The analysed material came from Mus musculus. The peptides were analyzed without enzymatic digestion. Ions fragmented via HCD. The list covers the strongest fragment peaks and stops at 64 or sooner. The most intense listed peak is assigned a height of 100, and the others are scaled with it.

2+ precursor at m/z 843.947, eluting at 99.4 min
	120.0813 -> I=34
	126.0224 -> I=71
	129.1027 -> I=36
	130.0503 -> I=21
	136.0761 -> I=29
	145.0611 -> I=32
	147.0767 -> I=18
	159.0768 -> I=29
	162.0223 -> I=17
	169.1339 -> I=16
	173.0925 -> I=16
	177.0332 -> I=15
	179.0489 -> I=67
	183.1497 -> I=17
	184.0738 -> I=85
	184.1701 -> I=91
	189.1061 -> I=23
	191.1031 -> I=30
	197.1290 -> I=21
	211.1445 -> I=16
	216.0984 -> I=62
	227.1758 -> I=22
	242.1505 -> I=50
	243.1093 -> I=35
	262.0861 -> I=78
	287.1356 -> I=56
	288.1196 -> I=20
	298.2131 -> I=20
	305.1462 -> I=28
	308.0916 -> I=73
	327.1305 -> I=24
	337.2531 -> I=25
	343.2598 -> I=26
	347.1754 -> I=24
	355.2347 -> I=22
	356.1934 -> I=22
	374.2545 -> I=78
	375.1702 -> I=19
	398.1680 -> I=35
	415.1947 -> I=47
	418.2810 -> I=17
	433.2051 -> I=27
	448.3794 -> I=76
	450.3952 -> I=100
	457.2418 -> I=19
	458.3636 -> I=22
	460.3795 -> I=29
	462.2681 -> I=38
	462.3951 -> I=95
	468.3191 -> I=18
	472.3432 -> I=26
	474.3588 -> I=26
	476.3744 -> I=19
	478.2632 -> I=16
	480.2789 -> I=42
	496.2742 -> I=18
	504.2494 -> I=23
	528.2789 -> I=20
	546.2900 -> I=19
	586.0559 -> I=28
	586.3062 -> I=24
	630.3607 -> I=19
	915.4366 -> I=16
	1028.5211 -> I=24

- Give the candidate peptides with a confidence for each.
  SACIGGGQGIALIIQNTA
Posterior probability: 99%

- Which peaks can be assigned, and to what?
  [(159.0768, "b2"), (173.0925, "y2-H2O"), (191.1031, "y2"), (262.0861, "b3"), (287.1356, "y3-H2O"), (288.1196, "y3-NH3"), (305.1462, "y3"), (347.1754, "a4"), (375.1702, "b4"), (415.1947, "y4-H2O"), (433.2051, "y4"), (528.2789, "y5-H2O"), (546.2900, "y5"), (915.4366, "b11"), (1028.5211, "b12")]

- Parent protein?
  3-ketoacyl-CoA thiolase, mitochondrial (Acaa2, Q8BWT1), residues 380 to 397.